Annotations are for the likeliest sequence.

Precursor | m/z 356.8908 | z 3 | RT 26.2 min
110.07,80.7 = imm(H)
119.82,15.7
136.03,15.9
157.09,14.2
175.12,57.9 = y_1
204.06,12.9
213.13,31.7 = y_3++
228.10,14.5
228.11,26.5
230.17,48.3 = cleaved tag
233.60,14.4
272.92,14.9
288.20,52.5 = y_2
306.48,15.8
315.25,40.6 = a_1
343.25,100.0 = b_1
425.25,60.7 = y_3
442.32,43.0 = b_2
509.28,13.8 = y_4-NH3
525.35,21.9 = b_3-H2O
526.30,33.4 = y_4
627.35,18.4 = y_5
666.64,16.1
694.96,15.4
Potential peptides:
#1 (+229.16)-IVTTHIR, secure, 99%
Modified residues: a TMT 6/10/11-plex tag on the N-terminus
Precursor error: -13.9 ppm
Matched intensity: 77%
Bonds covered: 6 of 6
Order taken from the database: none

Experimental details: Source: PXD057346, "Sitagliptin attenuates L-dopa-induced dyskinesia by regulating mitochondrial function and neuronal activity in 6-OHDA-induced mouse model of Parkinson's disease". The sample is from Mus musculus. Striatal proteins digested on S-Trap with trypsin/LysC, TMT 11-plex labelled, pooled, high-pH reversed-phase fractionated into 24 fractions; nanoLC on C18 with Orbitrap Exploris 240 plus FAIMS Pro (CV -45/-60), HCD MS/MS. Conditions of this sample: run type: fraction series; material: striatum; mixed conditions: vehicle + L-dopa and sitagliptin + L-dopa; fraction: fraction 09. Protein cleavage by trypsin. The instrument in this experiment was Orbitrap Exploris 240; ions were fragmented by HCD.